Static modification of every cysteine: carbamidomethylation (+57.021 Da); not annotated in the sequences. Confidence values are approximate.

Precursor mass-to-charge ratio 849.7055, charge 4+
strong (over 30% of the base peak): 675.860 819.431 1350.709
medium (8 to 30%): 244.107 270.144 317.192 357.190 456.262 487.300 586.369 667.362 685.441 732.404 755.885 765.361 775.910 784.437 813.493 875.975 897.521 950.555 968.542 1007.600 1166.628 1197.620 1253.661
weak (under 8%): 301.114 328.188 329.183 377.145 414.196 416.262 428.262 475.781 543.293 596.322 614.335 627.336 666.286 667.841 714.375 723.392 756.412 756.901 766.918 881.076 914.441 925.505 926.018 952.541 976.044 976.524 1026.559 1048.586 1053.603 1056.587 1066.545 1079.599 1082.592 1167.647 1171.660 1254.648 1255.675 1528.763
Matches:
- WGIVSAGLIANDFTTVLSSLPSSEHQVVAVAAR (0.98)
Precursor mass error: +1.3 ppm | Share of listed intensity explained: 78% | Backbone bonds with an ion: 27 of 32 | Organism: Mus musculus | Observed mass: 3394.793 Da
Assigned peaks: b2 = 244.107; int. AND = 301.114; y3 = 317.192; int. SAGL = 329.183; b3 = 357.190; int. NDF = 377.145; int. IAND = 414.196; y4 = 416.262; b4 = 456.262; y9++ = 475.781; y5 = 487.300; b5 = 543.293; y6 = 586.369; b6-H2O = 596.322; b6 = 614.335; y12++ = 627.336; int. PSSEHQ = 666.286; y13++ = 675.860; y7 = 685.441; y14-H2O++ = 723.392; y14++ = 732.404; y15-H2O++ = 766.918; y15++ = 775.910; b8 = 784.437; y8 = 813.493; y16++ = 819.431; y17++ = 875.975; b9 = 897.521; y18++ = 925.505; y9 = 950.555; y19++ = 976.044; y20++ = 1026.559; y10 = 1079.599; b11 = 1082.592; y11 = 1166.628; b12 = 1197.620; y12 = 1253.661; y13 = 1350.709; b15-H2O = 1528.763

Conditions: Biological source: Mus musculus. The sample: strain: C57BL/6; material: liver; health: healthy adult male; extract: tryptic and Lys-C peptides; mix: light and heavy dimethyl-labelled liver digest 1:1. Digestion was done with trypsin. Instrument for these spectra: Q Exactive.